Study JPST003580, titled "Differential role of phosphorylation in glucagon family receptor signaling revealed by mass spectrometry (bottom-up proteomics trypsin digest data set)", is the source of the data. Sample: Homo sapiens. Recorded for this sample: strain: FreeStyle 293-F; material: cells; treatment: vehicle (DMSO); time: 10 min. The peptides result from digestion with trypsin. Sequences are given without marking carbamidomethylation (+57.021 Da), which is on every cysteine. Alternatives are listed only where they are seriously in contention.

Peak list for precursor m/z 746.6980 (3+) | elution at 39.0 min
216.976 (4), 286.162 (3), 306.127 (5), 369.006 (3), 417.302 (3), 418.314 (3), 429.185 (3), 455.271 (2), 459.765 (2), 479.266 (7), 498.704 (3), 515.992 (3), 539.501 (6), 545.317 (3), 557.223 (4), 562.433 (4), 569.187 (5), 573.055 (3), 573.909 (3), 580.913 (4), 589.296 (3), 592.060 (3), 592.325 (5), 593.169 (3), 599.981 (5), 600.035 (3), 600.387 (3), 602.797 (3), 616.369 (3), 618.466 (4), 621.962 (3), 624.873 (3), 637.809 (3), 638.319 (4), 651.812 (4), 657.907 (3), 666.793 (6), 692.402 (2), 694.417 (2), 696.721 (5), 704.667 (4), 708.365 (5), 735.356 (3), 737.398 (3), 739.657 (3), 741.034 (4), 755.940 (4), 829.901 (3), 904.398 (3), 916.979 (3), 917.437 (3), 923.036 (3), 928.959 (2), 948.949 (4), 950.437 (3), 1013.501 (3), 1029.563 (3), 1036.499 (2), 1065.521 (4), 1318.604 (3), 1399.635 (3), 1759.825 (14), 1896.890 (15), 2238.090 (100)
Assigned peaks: 692.402 -> y5, 1065.521 -> y8 +EED, 829.901 -> y14^2+, 1759.825 -> y15 +T, 1896.890 -> y16 +H, 948.949 -> y16^2+, 479.266 -> b4, 1036.499 -> b10, 651.812 -> b12^2+ +HE, 741.034 -> p-NH3^3+, 2238.090 -> p
What it could be: {"DLIHTGVANDHEEDFELRK": "high"}
Chemical formula: C96H148N28O34
Protein's organism: Homo sapiens
Measured neutral mass: 2237.072 Da